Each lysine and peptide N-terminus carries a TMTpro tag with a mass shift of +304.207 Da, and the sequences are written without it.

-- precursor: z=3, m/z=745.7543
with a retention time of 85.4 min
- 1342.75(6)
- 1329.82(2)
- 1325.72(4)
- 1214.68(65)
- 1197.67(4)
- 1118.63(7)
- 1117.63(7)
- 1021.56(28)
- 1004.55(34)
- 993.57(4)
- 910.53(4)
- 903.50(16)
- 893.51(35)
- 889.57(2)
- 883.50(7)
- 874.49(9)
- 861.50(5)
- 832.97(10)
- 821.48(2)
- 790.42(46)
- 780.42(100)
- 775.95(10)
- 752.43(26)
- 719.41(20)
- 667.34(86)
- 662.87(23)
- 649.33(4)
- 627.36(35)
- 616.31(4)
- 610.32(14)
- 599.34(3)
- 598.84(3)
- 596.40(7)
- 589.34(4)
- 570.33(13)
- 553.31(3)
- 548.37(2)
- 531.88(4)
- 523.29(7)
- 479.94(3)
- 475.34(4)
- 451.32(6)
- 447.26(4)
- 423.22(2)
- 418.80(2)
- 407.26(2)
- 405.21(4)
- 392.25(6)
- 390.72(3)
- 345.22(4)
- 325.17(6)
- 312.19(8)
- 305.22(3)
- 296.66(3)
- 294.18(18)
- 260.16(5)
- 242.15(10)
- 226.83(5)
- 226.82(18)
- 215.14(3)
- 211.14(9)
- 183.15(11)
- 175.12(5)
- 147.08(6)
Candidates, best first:
1) SMSGIIQPLTIYGPQGIR: 0.99
Theoretical neutral mass: 2234.2418 Da | Intensity explained: 83% | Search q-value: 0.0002 | Order not fixed by the main ion series: P14-Q15, G16-I17
Peak annotations: 175.12: y1, 183.15: PL-28 internal, 211.14: PL internal, 215.14: LT internal, 242.15: IQ internal, 294.18: PLT-18 internal, 305.22: whole tag, 312.19: PLT internal, 345.22: y3, 392.25: b1, 523.29: b2, 553.31: y5-17, 570.33: y5, 598.84: y11-18^2+, 599.34: y11-18^2+ 13C, 610.32: b3, 627.36: y6, 649.33: b4-18, 662.87: y12-18^2+, 667.34: b4, 719.41: y13-18^2+, 752.43: a5, 775.95: y14-18^2+, 780.42: b5, 790.42: y7, 893.51: b6, 903.50: y8, 993.57: a7, 1004.55: y9, 1021.56: b7, 1117.63: y10, 1118.63: y10 13C, 1214.68: y11, 1325.72: y12-17, 1342.75: y12

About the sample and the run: Cleaved with trypsin. Data acquired on Orbitrap Fusion Lumos.